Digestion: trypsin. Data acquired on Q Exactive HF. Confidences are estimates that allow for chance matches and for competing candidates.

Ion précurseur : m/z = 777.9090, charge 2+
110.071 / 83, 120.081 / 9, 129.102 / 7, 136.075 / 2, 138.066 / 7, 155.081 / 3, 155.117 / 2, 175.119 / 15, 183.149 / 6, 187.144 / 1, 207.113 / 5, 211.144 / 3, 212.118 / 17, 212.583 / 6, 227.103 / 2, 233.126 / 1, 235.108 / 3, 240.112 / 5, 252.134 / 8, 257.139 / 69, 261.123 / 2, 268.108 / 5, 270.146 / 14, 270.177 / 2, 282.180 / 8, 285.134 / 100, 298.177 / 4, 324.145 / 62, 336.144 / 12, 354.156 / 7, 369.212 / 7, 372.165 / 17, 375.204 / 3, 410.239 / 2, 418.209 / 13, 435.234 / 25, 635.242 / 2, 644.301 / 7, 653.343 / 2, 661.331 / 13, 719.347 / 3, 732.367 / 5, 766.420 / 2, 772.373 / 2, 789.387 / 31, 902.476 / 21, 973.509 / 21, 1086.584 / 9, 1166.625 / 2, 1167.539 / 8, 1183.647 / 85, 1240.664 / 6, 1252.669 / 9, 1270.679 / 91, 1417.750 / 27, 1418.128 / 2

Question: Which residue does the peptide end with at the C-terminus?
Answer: The residue is arginine (R).

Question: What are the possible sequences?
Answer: HFSPLAIGAPEPYR (confidence 0.99)

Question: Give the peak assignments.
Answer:
imm(H)	110.071
imm(F)	120.081
imm(Y)	136.075
y1	175.119
PL-CO internal	183.149
FS-CO internal	207.113
PL internal	211.144
PE internal	227.103
PY-CO internal	233.126
FS internal	235.108
a2	257.139
PY internal	261.123
PLA internal	282.180
b2	285.134
SPL internal	298.177
b3-H2O	354.156
SPLA internal	369.212
b3	372.165
y3-NH3	418.209
y3	435.234
y5-NH3	644.301
b6	653.343
y5	661.331
y6	732.367
b7	766.420
y7	789.387
y8	902.476
y9	973.509
y10	1086.584
y11-NH3	1166.625
y11	1183.647
y12-H2O	1252.669
y12	1270.679
y13	1417.750

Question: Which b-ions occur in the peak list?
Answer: b2, b3, b6 and b7.

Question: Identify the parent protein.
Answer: Beta-methylmalyl-CoA/L-malyl-CoA lyase (SAMN04488557_3705, A0A1I7NV08, Hyphomicrobium facile), residues 10 to 23 (shared; other genes: 1).

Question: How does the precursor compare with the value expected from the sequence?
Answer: The error is +2.8 ppm relative to the theoretical m/z of 777.9068.

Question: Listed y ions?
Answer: y1, y3, y5, y6, y7, y8, y9, y10, y11, y12 and y13.